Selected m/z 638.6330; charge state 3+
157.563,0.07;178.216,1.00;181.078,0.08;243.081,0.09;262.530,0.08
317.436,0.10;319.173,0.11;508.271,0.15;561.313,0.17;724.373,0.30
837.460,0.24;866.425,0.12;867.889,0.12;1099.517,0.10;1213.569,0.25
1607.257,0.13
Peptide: VC(+57.02)NEVVDTC(+57.02)LYK(+114.04)GSR - 0.90
Elemental formula: C78H128N24O28S2
Precursor mass error: +0.0 ppm
Share of listed intensity explained: 35%
From protein: Protein phosphatase 1A (PPM1A, P35813)
Location: 267-281
Species: Homo sapiens
Measured neutral mass: 1912.877 Da
Ions assigned: 724.37 (y5); 1213.57 (y9); 837.46 (y6); 561.31 (y4); 319.17 (y3)

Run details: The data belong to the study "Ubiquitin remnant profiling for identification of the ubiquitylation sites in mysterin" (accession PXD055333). The sample under study is from Homo sapiens. HEK293T lysates trypsin-digested; K-ε-GG ubiquitin remnant peptides enriched (PTMScan kit); EASY-nLC 1200 C18 120-min gradient; Orbitrap Fusion Lumos DDA, HCD 30%. The peptides come from proteins digested with trypsin. MS2 spectra: HCD, acquired on Orbitrap Fusion Lumos.